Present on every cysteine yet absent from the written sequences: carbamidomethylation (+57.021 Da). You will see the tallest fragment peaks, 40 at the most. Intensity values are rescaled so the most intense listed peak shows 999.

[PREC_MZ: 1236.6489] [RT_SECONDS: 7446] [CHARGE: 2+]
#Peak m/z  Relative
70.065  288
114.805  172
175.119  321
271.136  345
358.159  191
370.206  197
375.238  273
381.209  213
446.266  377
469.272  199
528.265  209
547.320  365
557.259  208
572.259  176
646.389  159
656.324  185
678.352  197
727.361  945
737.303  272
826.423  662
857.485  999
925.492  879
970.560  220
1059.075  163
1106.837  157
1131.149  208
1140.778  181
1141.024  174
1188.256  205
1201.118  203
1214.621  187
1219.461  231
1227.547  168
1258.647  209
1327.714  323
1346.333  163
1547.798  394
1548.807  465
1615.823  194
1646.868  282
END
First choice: DLEVAQAVVGYIDELPNVTATVR
How sure: very strong, 99%
Next best: n/a
Modified residues: none
Formula: C109H178N28O37
Error: -3.0 ppm
Matched intensity: 72%
Backbone bonds with an ion: 15 of 22
Protein match: ABC-type dipeptide/oligopeptide/nickel transport system, substrate binding protein (dppA, I3R7C1)
Location: 397-419
Residues the ladder does not order: D1-E3, V4-A5, G10-Y11, D13-E14, P16-N17, T21-V22
Marked peaks:
70.065 imm P
175.119 y1
271.136 internal-AQA
358.159 b3
370.206 internal-VAQA
375.238 y3
446.266 y4
528.265 b5
547.320 y5
646.389 y6
656.324 b6
727.361 b7
826.423 b8
857.485 y8
925.492 b9
970.560 y9
1214.621 y11
1258.647 b12
1327.714 y12
1547.798 y14
1548.807 y14 isotope
1615.823 b15
1646.868 y15

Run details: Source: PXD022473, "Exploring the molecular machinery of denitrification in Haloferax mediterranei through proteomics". Species of origin: Haloferax mediterranei ATCC 33500. Sample details: strain: R-4 (ATCC 33500); material: membrane fraction (detergent micelles); genotype: wild type; treatment: anaerobic with 50 mM nitrate (denitrifying); time: 6 days anaerobic incubation; medium: 20% salt water with 0.5% yeast extract; extract: Triton X-100 solubilised membrane proteins; method: reversed-phase peptide LC, positive ESI QTOF, Auto MS/MS. Proteins were cut into peptides with trypsin. How were the ions fragmented? By CID.